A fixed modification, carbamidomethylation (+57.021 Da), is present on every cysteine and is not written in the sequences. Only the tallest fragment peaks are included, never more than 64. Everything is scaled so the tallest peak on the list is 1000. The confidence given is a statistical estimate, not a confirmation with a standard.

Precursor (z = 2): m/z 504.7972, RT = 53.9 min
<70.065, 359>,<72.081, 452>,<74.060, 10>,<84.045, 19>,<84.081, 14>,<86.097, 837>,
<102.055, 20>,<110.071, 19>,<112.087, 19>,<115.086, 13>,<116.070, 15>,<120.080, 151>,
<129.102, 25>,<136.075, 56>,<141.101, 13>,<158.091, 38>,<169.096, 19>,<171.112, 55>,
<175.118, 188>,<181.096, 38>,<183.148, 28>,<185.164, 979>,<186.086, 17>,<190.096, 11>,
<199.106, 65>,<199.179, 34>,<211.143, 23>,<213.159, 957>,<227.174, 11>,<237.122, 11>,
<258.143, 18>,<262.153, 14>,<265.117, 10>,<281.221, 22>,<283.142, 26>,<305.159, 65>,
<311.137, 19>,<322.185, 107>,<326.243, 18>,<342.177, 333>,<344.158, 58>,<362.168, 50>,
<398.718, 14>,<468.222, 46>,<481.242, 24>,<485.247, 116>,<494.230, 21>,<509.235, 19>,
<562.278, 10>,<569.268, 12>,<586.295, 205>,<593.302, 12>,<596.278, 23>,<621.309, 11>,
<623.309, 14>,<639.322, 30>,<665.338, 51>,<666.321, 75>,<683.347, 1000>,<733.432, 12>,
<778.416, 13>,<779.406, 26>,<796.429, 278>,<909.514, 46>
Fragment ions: 175.118 y1 +R, 322.185 y2 +F, 485.247 y3 +Y, 586.295 y4 +T, 683.347 y5 +P, 342.177 y5(2+), 796.429 y6 +L, 398.718 y6(2+), 909.514 y7 +L, 213.159 b2 +VL, 326.243 b3 +L, 158.091 y1-17, 305.159 y2-17, 468.222 y3-17, 569.268 y4-17, 665.338 y5-18, 666.321 y5-17, 778.416 y6-18, 779.406 y6-17, 185.164 a2, 171.112 internal PT-28, 181.096 internal PT-18, 183.148 internal LP-28, 199.106 internal PT, 199.179 internal LL-28, 211.143 internal LP, 227.174 internal LL, 237.122 internal TY-28, 265.117 internal TY, 283.142 internal YF-28, 311.137 internal YF, 344.158 internal PTY-18, 362.168 internal PTY, 509.235 internal PTYF, 70.065 imm P, 72.081 imm V, 74.060 imm T, 86.097 imm L/I, 112.087 imm R-17, 120.080 imm F, 136.075 imm Y
Matches: {"VLLPTYFR": 0.99}
Mods: none
Precursor error: -0.5 ppm
Share of listed intensity explained: 95%
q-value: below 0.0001
Organism: Phaeodactylum tricornutum

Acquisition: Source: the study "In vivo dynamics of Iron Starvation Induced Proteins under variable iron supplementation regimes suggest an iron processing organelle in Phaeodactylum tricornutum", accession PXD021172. The origin of the sample is Phaeodactylum tricornutum. Digestion of the proteins employed trypsin. Instrument: Q Exactive Plus.